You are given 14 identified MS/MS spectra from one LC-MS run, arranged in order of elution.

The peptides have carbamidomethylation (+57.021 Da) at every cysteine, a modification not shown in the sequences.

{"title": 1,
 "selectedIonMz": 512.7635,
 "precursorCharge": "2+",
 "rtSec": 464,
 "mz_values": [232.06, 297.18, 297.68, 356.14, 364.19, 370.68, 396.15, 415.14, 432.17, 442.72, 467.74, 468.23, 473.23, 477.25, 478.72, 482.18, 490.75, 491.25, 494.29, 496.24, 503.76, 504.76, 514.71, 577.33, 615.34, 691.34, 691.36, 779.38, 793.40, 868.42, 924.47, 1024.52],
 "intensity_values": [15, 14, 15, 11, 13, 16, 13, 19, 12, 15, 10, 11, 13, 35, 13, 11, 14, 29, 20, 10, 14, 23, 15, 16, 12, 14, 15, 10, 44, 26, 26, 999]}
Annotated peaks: 297.18 [y4²⁺], 415.14 [b4-NH3], 432.17 [b4], 477.25 [y3-NH3], 494.29 [y3], 503.76 [precursor-H2O²⁺], 691.36 [y5-NH3], 1024.52 [precursor]
Candidate sequences:
1. TNTDVYRR 90%

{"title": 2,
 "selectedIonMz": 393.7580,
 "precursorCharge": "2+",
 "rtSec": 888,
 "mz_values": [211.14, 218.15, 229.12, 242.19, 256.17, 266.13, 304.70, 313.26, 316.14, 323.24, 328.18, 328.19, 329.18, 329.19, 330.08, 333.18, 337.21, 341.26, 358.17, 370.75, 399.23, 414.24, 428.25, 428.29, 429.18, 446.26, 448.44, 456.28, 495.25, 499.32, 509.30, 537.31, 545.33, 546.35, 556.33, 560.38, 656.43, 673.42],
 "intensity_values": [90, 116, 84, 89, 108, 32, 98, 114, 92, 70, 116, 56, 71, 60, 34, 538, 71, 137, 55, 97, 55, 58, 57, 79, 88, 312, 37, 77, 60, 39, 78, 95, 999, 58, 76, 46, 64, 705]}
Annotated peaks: 218.15 [y2], 229.12 [internal ID], 242.19 [b2], 313.26 [a3], 323.24 [b3-H2O], 333.18 [y3], 337.21 [y6²⁺], 341.26 [b3], 428.25 [y4-H2O], 446.26 [y4], 456.28 [internal KVID], 545.33 [y5], 673.42 [y6]
Candidate sequences:
1. LKVIDAK 99%

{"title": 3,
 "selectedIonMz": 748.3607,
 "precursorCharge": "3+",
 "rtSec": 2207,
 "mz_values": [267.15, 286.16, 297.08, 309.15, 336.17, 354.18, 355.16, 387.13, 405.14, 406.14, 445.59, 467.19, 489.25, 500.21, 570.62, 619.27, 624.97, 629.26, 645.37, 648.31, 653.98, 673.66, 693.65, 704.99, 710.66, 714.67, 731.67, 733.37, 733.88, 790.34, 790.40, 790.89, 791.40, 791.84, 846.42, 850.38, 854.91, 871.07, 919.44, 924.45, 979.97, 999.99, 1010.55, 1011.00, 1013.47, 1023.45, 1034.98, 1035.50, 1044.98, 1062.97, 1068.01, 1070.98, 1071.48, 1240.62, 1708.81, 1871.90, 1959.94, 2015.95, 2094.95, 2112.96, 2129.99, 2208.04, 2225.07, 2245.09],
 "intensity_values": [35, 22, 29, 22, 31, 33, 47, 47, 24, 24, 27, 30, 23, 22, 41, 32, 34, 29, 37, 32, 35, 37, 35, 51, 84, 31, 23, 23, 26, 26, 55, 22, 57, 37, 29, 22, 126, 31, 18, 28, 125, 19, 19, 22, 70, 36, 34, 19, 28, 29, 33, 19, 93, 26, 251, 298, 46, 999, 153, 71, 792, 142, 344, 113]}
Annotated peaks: 267.15 [b3-H2O], 286.16 [y2-H2O], 354.18 [b4-H2O], 355.16 [b4-NH3], 645.37 [y5], 710.66 [y18³⁺], 733.37 [y12²⁺], 790.40 [y13²⁺], 854.91 [y14²⁺], 979.97 [y16²⁺], 1034.98 [b18²⁺], 1708.81 [y14], 1871.90 [y15], 2015.95 [y17], 2112.96 [y18-NH3], 2129.99 [y18]
Candidate sequences:
1. INGSYENSESFRDVVKNER 99%

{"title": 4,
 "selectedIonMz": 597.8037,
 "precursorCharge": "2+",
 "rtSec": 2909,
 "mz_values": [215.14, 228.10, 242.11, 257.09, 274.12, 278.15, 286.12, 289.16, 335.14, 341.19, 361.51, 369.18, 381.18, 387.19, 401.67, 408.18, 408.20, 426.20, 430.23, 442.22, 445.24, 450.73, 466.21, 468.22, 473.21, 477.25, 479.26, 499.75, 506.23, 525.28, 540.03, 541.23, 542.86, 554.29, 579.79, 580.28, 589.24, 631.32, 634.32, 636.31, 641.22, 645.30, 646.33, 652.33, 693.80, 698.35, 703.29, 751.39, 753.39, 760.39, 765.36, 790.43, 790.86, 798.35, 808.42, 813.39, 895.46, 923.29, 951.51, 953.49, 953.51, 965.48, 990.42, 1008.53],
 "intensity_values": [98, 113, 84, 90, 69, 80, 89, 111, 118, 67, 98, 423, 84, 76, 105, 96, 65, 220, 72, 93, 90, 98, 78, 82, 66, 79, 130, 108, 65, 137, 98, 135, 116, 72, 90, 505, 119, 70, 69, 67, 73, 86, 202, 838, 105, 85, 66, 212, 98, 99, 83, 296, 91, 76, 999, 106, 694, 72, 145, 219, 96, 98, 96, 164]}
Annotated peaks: 369.18 [b4-H2O], 387.19 [b4], 426.20 [b5-H2O], 634.32 [y6-H2O], 652.33 [y6], 751.39 [y7], 808.42 [y8], 895.46 [y9], 1008.53 [y10]
Candidate sequences:
1. EGLSGVATGFEK 90%

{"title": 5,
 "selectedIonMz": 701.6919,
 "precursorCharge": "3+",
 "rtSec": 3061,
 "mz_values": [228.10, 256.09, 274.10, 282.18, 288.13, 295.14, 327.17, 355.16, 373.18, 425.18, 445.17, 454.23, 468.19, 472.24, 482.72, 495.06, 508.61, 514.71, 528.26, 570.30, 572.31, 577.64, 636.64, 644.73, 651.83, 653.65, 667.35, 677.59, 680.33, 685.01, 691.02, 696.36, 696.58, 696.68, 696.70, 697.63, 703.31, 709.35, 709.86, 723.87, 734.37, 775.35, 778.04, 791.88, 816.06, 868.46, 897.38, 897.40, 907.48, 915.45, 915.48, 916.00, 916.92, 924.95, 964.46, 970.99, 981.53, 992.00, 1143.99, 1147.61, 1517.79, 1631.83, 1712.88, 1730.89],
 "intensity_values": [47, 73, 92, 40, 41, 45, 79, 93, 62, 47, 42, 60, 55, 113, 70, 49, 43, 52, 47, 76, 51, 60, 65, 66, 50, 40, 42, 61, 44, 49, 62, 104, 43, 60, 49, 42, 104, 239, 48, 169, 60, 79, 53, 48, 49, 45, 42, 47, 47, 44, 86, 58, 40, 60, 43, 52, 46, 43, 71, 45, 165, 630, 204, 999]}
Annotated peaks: 256.09 [b3-H2O], 274.10 [b3], 355.16 [b4-H2O], 373.18 [b4], 454.23 [b5-H2O], 472.24 [b5], 723.87 [y13²⁺], 915.48 [y17²⁺], 1147.61 [y10], 1517.79 [y14], 1631.83 [y15], 1712.88 [y16-H2O], 1730.89 [y16]
Candidate sequences:
1. DGTVVNANQGISTIDKDDLK 90%

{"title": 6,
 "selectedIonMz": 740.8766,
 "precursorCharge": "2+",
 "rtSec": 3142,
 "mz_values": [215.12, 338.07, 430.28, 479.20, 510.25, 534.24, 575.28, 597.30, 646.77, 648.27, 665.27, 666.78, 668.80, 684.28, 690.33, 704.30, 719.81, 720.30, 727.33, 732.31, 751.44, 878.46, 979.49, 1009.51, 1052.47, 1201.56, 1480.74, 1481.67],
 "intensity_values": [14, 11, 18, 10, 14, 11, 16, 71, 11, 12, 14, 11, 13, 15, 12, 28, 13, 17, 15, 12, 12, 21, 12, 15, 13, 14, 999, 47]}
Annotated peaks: 430.28 [y4], 597.30 [y11²⁺], 878.46 [y8], 1009.51 [y9], 1480.74 [precursor]
Candidate sequences:
1. MRPSMYIGDVGVR 90%

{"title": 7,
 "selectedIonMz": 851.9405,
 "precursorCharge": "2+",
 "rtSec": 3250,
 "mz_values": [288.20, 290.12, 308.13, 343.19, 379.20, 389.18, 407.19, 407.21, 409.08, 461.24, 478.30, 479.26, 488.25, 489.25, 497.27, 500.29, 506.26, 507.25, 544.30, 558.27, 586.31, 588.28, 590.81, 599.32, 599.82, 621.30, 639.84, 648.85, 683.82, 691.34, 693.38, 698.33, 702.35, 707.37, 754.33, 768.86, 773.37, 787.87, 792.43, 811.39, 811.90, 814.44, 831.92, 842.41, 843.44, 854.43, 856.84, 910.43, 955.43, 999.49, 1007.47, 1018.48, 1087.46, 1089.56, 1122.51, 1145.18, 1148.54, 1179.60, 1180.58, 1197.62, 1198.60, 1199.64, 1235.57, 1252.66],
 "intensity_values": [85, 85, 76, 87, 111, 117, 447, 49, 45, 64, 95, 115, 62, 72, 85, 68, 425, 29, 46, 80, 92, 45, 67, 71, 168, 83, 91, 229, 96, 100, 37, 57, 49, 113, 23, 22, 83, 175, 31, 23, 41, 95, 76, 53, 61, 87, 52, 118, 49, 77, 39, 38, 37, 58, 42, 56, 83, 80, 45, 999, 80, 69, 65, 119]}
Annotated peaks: 288.20 [y2], 290.12 [internal SGY-H2O], 308.13 [internal SGY], 379.20 [a4], 407.19 [b4], 488.25 [b5-H2O], 497.27 [internal PGTQL], 506.26 [b5], 599.32 [y11²⁺], 639.84 [y12-H2O²⁺], 648.85 [y12²⁺], 814.44 [y7], 843.44 [precursor-NH3²⁺], 1089.56 [b11], 1179.60 [y11-H2O], 1197.62 [y11]
Candidate sequences:
1. VSGYVPGTQLSNPDLR 90%

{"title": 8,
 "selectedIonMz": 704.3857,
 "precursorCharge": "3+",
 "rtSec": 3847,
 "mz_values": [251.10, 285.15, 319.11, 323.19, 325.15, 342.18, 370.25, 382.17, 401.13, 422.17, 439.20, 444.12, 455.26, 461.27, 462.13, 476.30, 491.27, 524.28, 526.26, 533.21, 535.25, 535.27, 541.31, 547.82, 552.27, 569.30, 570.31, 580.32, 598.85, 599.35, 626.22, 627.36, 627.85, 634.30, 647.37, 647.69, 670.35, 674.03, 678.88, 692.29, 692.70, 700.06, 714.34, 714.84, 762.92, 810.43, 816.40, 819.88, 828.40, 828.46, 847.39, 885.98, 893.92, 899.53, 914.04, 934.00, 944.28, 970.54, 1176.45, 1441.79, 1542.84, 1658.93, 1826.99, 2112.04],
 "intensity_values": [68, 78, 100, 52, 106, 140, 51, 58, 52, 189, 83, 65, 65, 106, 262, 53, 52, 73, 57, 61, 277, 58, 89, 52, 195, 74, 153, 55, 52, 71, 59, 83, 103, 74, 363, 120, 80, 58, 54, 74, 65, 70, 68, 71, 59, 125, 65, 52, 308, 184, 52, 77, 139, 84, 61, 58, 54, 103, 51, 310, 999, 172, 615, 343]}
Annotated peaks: 285.15 [b3], 325.15 [b4-NH3], 342.18 [b4], 439.20 [b5-NH3], 541.31 [y10-H2O²⁺], 552.27 [b6-NH3], 569.30 [b6], 598.85 [y11²⁺], 599.35 [y11²⁺ M+1], 627.36 [y12²⁺], 647.37 [y19³⁺], 670.35 [b7], 762.92 [y15-H2O²⁺], 828.46 [y16²⁺], 970.54 [y19²⁺], 1441.79 [y14], 1542.84 [y15], 1826.99 [y18]
Candidate sequences:
1. GNLGNITSTGPVTIDKLDPAK 90%

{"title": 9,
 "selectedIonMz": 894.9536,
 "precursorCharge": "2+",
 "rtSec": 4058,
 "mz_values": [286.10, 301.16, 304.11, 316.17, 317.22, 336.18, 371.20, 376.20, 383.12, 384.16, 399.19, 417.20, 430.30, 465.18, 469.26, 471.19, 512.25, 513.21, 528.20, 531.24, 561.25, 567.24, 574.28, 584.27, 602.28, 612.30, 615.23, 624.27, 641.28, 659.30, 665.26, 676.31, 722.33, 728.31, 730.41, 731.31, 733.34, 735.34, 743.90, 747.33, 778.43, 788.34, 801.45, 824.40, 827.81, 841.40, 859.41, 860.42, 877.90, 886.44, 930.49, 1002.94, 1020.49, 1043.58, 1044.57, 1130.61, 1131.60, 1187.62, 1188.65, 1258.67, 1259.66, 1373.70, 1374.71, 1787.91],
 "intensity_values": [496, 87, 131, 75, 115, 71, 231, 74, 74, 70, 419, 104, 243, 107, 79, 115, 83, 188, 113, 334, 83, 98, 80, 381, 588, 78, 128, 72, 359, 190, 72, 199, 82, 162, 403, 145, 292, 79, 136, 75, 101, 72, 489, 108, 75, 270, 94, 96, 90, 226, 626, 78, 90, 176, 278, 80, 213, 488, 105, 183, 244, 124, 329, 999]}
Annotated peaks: 286.10 [b3-H2O], 304.11 [b3], 317.22 [y3], 399.19 [b4-H2O], 417.20 [b4], 430.30 [y4], 531.24 [b5], 574.28 [a6], 584.27 [b6-H2O], 602.28 [b6], 659.30 [b7], 728.31 [b8-H2O], 730.41 [y7], 801.45 [y8], 841.40 [b9-H2O], 859.41 [b9], 860.42 [b9 M+1], 886.44 [precursor-NH3²⁺], 930.49 [y9], 1043.58 [y10], 1130.61 [y11], 1187.62 [y12], 1258.67 [y13]
Candidate sequences:
1. DTSINAGSIEANADLLGK 99%

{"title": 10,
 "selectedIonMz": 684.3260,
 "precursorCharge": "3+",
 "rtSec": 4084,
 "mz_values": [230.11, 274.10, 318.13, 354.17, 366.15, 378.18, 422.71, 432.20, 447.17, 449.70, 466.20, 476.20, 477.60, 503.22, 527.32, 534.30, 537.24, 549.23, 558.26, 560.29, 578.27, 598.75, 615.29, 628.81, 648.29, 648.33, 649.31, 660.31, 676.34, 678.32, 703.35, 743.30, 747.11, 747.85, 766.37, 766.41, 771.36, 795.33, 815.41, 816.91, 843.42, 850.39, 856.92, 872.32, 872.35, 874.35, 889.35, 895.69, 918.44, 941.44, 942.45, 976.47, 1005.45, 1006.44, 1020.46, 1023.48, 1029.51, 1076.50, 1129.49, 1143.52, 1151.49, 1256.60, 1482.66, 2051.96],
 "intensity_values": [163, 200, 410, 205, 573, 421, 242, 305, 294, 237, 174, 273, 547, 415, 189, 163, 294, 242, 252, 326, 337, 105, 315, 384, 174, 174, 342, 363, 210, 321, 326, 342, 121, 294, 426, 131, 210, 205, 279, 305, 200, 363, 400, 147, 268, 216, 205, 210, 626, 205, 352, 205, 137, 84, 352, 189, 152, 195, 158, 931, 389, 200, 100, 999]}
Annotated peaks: 274.10 [internal DAS], 318.13 [b3], 628.81 [y11²⁺], 648.29 [b6], 678.32 [precursor-H2O³⁺], 766.37 [y13²⁺], 816.91 [y14²⁺], 1005.45 [b9-H2O], 1006.44 [b9-NH3], 1023.48 [b9], 1076.50 [b10-H2O], 1143.52 [y10], 1256.60 [y11]
Candidate sequences:
1. TDTTTQFIDASGEDFFKK 90%

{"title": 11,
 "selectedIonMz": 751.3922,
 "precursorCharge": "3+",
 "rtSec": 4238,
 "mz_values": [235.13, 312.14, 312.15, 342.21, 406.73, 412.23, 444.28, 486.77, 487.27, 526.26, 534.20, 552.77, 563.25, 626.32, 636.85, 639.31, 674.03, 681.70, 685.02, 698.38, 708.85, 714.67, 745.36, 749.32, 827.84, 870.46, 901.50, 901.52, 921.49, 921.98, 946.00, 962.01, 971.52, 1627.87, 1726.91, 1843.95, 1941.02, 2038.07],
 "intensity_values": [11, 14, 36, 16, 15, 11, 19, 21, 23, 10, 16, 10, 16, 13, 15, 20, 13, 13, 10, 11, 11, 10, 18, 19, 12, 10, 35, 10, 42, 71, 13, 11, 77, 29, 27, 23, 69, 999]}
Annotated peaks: 312.15 [b3], 342.21 [y6-H2O²⁺], 406.73 [y7-H2O²⁺], 444.28 [y4], 486.77 [y9²⁺], 487.27 [y9²⁺ M+1], 526.26 [b5], 901.50 [y8], 921.49 [y17²⁺], 962.01 [y18-H2O²⁺], 1627.87 [y15], 1726.91 [y16], 1941.02 [y18], 2038.07 [y19]
Candidate sequences:
1. DVPVDVENLGEIAAEKEPTVK 90%

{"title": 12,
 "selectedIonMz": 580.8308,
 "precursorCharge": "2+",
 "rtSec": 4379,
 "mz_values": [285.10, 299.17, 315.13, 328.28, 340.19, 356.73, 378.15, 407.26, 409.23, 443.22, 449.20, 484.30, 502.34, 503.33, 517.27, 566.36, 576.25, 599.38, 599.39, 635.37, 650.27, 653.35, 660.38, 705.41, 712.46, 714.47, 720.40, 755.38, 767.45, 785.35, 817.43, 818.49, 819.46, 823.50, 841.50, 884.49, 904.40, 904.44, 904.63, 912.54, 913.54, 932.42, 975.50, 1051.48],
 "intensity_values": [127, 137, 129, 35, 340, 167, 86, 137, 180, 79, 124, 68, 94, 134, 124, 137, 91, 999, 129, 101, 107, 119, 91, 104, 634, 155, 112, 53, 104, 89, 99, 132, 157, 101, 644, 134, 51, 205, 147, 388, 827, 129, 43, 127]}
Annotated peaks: 340.19 [internal ELP], 356.73 [y6²⁺], 449.20 [b4], 599.38 [y5], 712.46 [y6], 823.50 [y7-H2O], 841.50 [y7], 912.54 [y8]
Candidate sequences:
1. TFAELPLEIK 90%

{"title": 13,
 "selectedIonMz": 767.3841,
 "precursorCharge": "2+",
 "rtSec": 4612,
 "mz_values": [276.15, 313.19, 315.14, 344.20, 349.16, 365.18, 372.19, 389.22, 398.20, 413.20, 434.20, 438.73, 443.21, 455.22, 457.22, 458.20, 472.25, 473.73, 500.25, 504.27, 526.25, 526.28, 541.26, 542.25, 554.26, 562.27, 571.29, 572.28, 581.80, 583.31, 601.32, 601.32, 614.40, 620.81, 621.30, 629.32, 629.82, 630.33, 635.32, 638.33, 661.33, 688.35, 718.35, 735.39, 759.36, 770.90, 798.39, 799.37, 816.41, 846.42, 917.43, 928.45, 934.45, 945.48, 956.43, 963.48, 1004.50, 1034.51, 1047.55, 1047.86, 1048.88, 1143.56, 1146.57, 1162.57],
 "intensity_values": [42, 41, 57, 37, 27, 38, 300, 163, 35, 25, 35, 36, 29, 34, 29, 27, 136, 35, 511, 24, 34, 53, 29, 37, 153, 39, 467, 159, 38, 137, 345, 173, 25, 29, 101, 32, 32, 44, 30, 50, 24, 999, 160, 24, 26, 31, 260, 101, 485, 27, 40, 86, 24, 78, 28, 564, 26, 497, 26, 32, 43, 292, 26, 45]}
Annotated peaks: 276.15 [y2], 313.19 [internal LQA], 344.20 [a3], 372.19 [b3], 389.22 [internal FLQ], 413.20 [internal SPEV], 434.20 [internal AFQS], 472.25 [a4], 473.73 [y8-NH3²⁺], 500.25 [b4], 504.27 [y4], 554.26 [b5-NH3], 571.29 [b5], 581.80 [y10²⁺], 583.31 [y5-H2O], 601.32 [y5], 629.32 [y11-H2O²⁺], 629.82 [y11-NH3²⁺], 630.33 [y11-NH3²⁺ M+1], 638.33 [y11²⁺], 688.35 [y6], 718.35 [b6], 798.39 [y7-H2O], 799.37 [y7-NH3], 816.41 [y7], 846.42 [b7], 945.48 [y8-H2O], 963.48 [y8], 1034.51 [y9], 1162.57 [y10]
Candidate sequences:
1. [Gln->pyro-Glu]-QFLQAFQSPEVEK 99%

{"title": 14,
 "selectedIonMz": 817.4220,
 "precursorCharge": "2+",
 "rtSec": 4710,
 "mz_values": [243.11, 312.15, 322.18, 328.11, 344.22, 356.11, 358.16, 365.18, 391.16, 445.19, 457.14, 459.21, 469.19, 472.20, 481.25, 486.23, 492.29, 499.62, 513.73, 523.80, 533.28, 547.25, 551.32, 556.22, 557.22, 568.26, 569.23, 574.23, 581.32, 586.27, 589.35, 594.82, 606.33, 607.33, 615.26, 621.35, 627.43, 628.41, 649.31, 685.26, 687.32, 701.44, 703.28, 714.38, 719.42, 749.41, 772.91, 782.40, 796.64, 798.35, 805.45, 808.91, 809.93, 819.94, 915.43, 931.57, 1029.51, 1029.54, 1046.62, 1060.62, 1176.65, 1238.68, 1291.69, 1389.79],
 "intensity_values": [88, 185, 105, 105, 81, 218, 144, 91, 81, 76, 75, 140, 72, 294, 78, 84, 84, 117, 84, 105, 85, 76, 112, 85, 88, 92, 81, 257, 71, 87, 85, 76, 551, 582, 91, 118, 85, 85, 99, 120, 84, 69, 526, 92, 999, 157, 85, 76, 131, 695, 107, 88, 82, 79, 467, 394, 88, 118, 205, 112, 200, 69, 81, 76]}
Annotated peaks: 312.15 [b3-H2O], 322.18 [y2], 358.16 [internal IED], 459.21 [b4], 492.29 [y4], 556.22 [b5-H2O], 574.23 [b5], 606.33 [y6], 685.26 [b6-H2O], 703.28 [b6], 719.42 [y7], 798.35 [b7-H2O], 808.91 [precursor-NH3²⁺], 915.43 [b8], 931.57 [y9], 1060.62 [y10]
Candidate sequences:
1. DTIEDELVIGGIGFR 99%

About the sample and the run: Species: Flavobacterium johnsoniae. The sample: medium: CYE medium. The sample was digested using trypsin. The measurements were made on timsTOF Pro.